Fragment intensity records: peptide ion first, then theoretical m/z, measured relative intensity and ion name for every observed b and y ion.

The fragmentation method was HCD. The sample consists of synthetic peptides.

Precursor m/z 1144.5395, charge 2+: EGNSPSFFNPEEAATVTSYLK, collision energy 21
<pre>
	1308.668,1000 y12
	950.970,851 y17^2
	611.340,649 y5
	1422.711,553 y13
	980.411,394 b9
	866.368,255 b8
	1569.780,255 y14
	811.456,234 y7
	953.530,213 y9
	994.486,213 y18^2
	882.493,192 y8
	510.292,160 y4
	388.146,149 b4
	710.408,149 y6
	1900.933,128 y17
	719.299,117 b7
	1082.573,117 y10
	260.197,85 y2
	572.231,85 b6
	423.260,74 y3
	1051.507,74 y19^2
	1716.848,74 y15
	1477.623,64 b14
	1677.739,64 b16
	1335.549,53 b12
	147.113,43 y1
	301.114,43 b3
	1206.506,43 b11
	485.199,32 b5
	1211.615,32 y11
	1578.671,32 b15
	1803.880,32 y16
	1077.464,21 b10
	1080.018,21 y20^2
</pre>

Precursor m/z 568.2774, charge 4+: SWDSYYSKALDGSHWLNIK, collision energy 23
<pre>
	666.330,1000 y17^3
	274.119,200 b2
	627.988,100 y16^3
	477.761,50 y8^2
	728.357,50 y18^3
	598.977,30 y15^3
	389.146,20 b3
	544.623,20 y14^3
	627.336,20 y11^2
	734.899,20 y13^2
	816.431,20 y14^2
	673.403,10 y5
</pre>

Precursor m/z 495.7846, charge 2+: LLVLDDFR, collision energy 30
<pre>
	764.394,1000 y6
	665.325,550 y5
	227.175,540 b2
	322.187,420 y2
	552.241,220 y4
	877.478,130 y7
	437.214,110 y3
	326.244,80 b3
	175.119,30 y1
	382.701,10 y6^2
</pre>

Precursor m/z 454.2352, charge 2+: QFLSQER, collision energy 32
<pre>
	519.252,1000 y4
	632.336,790 y5
	175.119,190 y1
	432.220,170 y3
	779.405,150 y6
	304.162,90 y2
	276.134,40 b2
	316.672,20 y5^2
	389.218,20 b3
	260.130,10 y4^2
</pre>

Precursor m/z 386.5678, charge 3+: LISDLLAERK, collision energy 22
<pre>
	466.264,1000 y8^2
	522.806,300 y9^2
	503.294,130 y4
	365.235,90 y6^2
	227.175,70 b2
	616.378,50 y5
	429.234,40 b4
	422.748,30 y7^2
	303.214,20 y2
	432.257,20 y3
	542.318,10 b5
	729.462,10 y6
</pre>

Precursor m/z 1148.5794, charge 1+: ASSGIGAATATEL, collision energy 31
<pre>
	544.273,1000 b7
	473.235,644 b6
	615.310,621 b8
	416.214,552 b5
	716.357,529 b9
	303.130,299 b4
	362.192,276 y3
	733.373,264 y8
	534.277,230 y5
	787.394,218 b10
	261.145,172 y2
	605.314,149 y6
	1017.485,126 b12
	888.442,115 b11
	433.229,103 y4
	159.076,92 b2
</pre>

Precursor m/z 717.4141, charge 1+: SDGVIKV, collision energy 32
<pre>
	359.156,1000 b4
	246.181,650 y2
	260.088,440 b3
	359.265,280 y3
	472.240,180 b5
	515.355,150 y5
	203.066,50 b2
	600.335,30 b6
</pre>

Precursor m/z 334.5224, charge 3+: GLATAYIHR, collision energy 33
<pre>
	175.119,1000 y1
	588.325,990 y4
	659.362,910 y5
	425.262,880 y3
	312.178,670 y2
	171.113,280 b2
	760.410,120 y6
	294.666,100 y4^2
	330.185,60 y5^2
	380.709,40 y6^2
	213.135,30 y3^2
	156.593,20 y2^2
</pre>

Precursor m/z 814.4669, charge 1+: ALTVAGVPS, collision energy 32
<pre>
	203.103,1000 y2
	513.303,837 b6
	286.176,512 b3
	385.245,233 b4
	612.372,233 b7
	185.128,186 b2
	456.282,140 b5
	302.171,93 y3
</pre>